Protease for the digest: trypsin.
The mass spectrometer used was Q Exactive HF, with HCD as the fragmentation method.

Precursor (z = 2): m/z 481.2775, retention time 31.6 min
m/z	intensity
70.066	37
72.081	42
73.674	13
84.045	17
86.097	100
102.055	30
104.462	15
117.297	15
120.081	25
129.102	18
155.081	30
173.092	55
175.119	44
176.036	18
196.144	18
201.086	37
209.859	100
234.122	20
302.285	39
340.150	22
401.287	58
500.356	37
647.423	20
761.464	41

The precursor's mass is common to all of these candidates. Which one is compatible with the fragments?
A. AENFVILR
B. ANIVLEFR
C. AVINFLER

AENFVILR, option A.

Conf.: 99%
Interpreted peaks:
imm(L/I): 86.097
y3: 401.287
a2: 173.092
y1: 175.119
imm(V): 72.081
y6: 761.464
y4: 500.356
b2: 201.086
imm(E): 102.055
imm(F): 120.081
y5: 647.423
imm(E-18): 84.045